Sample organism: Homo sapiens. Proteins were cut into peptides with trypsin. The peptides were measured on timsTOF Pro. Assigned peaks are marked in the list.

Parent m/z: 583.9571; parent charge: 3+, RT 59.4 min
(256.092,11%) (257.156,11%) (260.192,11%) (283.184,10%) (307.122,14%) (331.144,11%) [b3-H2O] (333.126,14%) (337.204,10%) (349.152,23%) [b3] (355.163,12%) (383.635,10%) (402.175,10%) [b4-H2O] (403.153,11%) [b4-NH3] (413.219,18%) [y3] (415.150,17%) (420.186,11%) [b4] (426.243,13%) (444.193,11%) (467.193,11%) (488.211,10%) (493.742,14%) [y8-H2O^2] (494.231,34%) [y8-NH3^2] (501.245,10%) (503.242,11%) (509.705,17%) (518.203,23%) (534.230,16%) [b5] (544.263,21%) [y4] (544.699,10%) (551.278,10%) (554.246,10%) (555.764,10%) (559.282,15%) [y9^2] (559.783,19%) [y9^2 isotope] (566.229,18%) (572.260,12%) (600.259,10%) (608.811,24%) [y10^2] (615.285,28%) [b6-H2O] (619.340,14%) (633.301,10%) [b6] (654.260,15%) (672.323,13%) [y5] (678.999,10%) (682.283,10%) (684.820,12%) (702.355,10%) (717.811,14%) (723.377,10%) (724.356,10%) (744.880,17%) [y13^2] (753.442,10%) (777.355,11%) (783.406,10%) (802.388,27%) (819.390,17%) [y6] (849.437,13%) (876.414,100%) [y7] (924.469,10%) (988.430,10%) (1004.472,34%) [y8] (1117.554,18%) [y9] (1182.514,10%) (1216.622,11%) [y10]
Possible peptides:
#1 FNSANVLQGFQMHTR, 0.99
Elemental formula: C76H116N24O22S
Monoisotopic mass: 1748.8417 Da
Error: +4.5 ppm
Explained intensity: 48%
Cleavages seen: 11 of 14
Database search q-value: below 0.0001
Cleavage: one end was not made by the enzyme